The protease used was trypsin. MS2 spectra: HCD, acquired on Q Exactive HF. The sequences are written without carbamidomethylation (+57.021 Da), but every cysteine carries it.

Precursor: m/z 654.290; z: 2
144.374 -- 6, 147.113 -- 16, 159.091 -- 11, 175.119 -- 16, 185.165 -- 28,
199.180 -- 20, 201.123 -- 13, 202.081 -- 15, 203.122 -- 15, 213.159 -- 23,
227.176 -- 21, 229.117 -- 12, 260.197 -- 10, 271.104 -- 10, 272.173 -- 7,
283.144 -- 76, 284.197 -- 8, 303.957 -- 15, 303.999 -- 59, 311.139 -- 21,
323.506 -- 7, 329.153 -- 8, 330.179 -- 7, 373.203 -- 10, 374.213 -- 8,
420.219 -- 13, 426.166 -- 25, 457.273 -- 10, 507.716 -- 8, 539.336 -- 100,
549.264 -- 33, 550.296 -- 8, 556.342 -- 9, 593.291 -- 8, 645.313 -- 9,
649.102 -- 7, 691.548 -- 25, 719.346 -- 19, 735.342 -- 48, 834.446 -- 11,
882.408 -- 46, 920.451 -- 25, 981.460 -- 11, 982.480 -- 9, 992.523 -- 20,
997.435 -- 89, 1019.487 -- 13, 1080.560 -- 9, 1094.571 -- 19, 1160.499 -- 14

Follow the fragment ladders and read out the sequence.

The precursor has m/z 654.290 and charge 2+, which gives a neutral mass of 1306.565 Da.

The y-ion series, read from the C-terminus, with a start of 19.018 (water plus a proton):
y1 175.119: +156.101 = R
y? 420.219: +245.100 = possibly M + N
y? 549.264: +129.045 = E
y? 735.342: +186.078 = W
y? 882.408: +147.066 = F
y? 997.435: +115.027 = D
y? 1160.499: +163.064 = Y
From the last y ion to the intact peptide (MH+): 147.07 = F

b-ion series, N-terminus onward, starting at 1.007 (a proton):
b2 311.139: +310.132 = possibly F + Y
b3 426.166: +115.027 = D

That gives FYDFWE[gap 245.100]R; these steps do not settle the rest.

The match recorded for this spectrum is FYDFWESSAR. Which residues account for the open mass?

SSA weighs 245.101, for the gap of 245.100.
Total: 1306.562 Da calculated, 1306.565 Da from the precursor.

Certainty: high
Ion assignments:
y1+: 175.119
y4+: 420.219
y5+: 549.264
y6+: 735.342
y7+: 882.408
y8+: 997.435
y9+: 1160.499
b2+: 311.139
b3+: 426.166
a2+: 283.144
immonium W: 159.091